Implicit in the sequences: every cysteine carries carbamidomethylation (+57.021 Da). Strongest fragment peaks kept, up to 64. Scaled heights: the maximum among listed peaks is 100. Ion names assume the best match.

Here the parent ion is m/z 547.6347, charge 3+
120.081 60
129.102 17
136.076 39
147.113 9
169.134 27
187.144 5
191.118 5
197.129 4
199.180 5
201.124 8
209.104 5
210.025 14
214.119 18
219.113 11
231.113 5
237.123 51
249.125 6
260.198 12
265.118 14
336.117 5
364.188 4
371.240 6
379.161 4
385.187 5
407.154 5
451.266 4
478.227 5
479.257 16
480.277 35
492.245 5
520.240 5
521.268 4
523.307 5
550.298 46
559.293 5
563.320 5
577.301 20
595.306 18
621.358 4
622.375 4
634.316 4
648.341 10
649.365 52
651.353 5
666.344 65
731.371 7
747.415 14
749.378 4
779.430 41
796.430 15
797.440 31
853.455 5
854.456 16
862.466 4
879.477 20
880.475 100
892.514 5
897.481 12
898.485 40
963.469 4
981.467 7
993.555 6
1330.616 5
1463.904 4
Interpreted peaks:
m/z 147.113: y1
m/z 260.198: y2
m/z 480.277: y4
m/z 595.306: y5
m/z 666.344: y6
m/z 779.430: y7
m/z 892.514: y8
m/z 993.555: y9
m/z 265.118: b2
m/z 364.188: b3
m/z 478.227: b4
m/z 577.301: b5
m/z 648.341: b6
m/z 749.378: b7
m/z 862.466: b8
m/z 129.102: y1-H2O
m/z 559.293: b5-H2O
m/z 731.371: b7-H2O
m/z 237.123: a2
m/z 336.117: internal DGY
m/z 407.154: internal ADGY
m/z 136.076: Imm-Y
Rank 1: TYVNVATLIADGYLK
Certainty: secure, 99%
Modified residues: none
Chemical formula: C76H121N17O23
Theoretical neutral mass: 1639.8821 Da
Error: +0.1 ppm
Cleavages seen: 12 of 14
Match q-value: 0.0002
Protein match: TNT domain-containing protein (SMACR_01206, A0A8S8ZUK3)
Precursor neutral mass: 1639.882 Da
Order not fixed by the main ion series: T1-Y2, G12-Y13

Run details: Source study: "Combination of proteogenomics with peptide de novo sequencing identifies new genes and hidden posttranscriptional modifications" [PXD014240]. The material is from Sordaria macrospora. The sample: strain: R19027 (wild type); genotype: wild type; genome: PRJNA391581; material: mycelium; time: 7 days; medium: BMM liquid medium; method: trypsin digestion, pH 8. Proteins were cut into peptides with trypsin.